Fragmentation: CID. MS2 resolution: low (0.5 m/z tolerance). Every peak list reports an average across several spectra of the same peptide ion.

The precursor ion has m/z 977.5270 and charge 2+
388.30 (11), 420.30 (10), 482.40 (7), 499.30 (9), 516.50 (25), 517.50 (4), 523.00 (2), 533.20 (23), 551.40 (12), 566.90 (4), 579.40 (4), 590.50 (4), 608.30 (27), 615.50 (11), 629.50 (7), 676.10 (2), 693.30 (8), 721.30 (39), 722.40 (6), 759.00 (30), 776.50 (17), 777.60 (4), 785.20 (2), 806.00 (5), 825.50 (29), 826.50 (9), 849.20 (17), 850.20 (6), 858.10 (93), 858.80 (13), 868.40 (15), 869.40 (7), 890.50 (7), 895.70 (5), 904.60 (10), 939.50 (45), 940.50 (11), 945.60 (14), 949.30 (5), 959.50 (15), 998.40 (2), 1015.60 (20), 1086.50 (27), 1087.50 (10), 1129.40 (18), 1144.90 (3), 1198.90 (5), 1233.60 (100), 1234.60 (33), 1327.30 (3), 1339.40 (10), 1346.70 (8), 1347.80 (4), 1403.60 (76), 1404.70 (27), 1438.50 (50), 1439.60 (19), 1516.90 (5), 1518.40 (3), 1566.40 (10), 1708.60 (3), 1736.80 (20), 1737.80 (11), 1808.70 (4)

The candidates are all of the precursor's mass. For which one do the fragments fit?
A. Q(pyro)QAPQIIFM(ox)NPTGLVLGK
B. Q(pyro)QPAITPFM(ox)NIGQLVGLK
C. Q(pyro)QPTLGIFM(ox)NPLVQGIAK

Answer: C
Ion types: b and y; matched: 2 for A, 1 for B and 22 for C.

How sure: 0.99
Annotated peaks:
388.30,y4
516.50,y5
615.50,y6
825.50,y8
939.50,y9
1086.50,y10
1233.60,y11
1346.70,y12
1403.60,y13
1516.90,y14
759.00,y14 2+
858.10,y16 2+
551.40,b5
608.30,b6
721.30,b7
868.40,b8
1015.60,b9
1129.40,b10
1339.40,b12
1438.50,b13
1736.80,b16
499.30,y5-NH3
849.20,y16-H2O 2+
420.30,b4-H2O
533.20,b5-H2O
998.40,b9-NH3
693.30,a7
517.50,y5 isotope
722.40,b7 isotope
826.50,y8 isotope
869.40,b8 isotope
940.50,y9 isotope
1087.50,y10 isotope
1234.60,y11 isotope
1347.80,y12 isotope
1404.70,y13 isotope
1439.60,b13 isotope
1737.80,b16 isotope